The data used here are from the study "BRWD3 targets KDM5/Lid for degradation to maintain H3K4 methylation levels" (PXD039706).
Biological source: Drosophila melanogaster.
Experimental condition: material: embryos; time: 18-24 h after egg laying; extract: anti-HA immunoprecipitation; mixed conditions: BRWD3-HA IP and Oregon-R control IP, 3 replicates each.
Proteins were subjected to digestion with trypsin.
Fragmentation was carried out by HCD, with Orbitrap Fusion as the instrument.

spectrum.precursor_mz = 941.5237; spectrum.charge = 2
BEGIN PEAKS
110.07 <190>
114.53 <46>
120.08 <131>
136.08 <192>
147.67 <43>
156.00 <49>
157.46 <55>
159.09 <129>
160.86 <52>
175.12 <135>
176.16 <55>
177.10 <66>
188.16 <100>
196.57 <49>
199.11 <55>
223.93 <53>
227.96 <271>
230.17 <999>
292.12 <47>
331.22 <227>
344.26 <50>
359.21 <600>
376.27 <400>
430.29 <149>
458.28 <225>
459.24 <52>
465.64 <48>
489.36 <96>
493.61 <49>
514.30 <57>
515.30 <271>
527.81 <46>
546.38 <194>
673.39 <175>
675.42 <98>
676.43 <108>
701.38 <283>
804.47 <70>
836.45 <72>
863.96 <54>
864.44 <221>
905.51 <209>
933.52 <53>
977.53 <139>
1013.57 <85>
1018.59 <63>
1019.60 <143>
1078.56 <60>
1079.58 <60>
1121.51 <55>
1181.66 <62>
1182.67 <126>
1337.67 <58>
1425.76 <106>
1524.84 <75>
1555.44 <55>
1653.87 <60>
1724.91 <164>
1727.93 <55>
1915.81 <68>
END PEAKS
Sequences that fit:
1) [TMT6plex]-EVGWYLTEEGLK[TMT6plex] 99%
Modified residues: a TMT 6/10/11-plex tag on the N-terminus and a TMT 6/10/11-plex tag on K12
Elemental formula: C82[13C]8H138N16[15N]2O25
Monoisotopic mass: 1881.0290 Da
Precursor mass error: +2.1 ppm
Bonds covered: 11 of 11
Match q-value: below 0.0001
From protein: Survival of motor neuron-related-splicing factor 30 (Tdrd3, Q9VUH8)
Protein positions: 9-20
Species: Drosophila melanogaster
Neutral mass: 1881.033 Da
Residues whose order the peaks leave open: none
Fragment matches:
m/z 136.08: imm(Y)
m/z 159.09: imm(W)
m/z 230.17: cleaved tag
m/z 331.22: a1
m/z 359.21: b1
m/z 376.27: y1
m/z 430.29: a2
m/z 458.28: b2
m/z 489.36: y2
m/z 515.30: b3
m/z 546.38: y3
m/z 673.39: a4
m/z 675.42: y4
m/z 701.38: b4
m/z 804.47: y5
m/z 836.45: a5
m/z 864.44: b5
m/z 905.51: y6
m/z 977.53: b6
m/z 1018.59: y7
m/z 1181.66: y8